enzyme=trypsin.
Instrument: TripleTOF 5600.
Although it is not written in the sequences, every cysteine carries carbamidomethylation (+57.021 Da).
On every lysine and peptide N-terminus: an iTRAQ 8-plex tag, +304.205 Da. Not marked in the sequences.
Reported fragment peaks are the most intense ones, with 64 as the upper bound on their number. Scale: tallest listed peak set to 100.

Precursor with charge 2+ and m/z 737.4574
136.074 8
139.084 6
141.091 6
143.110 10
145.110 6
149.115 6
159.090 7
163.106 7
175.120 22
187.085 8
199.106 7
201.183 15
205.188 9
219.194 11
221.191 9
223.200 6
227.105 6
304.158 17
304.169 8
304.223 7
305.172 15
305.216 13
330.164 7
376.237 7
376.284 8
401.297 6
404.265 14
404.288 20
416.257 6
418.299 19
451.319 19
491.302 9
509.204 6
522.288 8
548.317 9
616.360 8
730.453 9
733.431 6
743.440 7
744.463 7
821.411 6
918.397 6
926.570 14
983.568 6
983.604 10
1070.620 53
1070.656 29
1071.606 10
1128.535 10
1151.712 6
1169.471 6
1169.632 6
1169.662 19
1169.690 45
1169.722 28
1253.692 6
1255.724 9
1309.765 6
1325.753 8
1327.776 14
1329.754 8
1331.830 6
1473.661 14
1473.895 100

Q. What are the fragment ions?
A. {"y1 +R": 175.120, "y3 +LL": 401.297, "y6 +LSE": 730.453, "y8 +PV": 926.570, "y9 +G": 983.604, "y10 +S": 1070.620, "b1 +V": 404.288, "b5": 744.463, "a1": 376.284, "tag ion": 305.216}

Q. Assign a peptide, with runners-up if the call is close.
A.
#1 VSGPVLSELLR, probability 0.90

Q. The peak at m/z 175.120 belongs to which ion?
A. The ion observed at m/z 175.120 is y1. It represents the last residue (R), charge 1+.

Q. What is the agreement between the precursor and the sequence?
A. The calculated value is m/z 737.4507, and the resulting error is +9.0 ppm.

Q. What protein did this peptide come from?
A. TATA-binding protein interacting (TIP20) domain-containing protein (CAND2, M3W9E7), residues 732 to 742.

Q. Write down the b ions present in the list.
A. b1 and b5.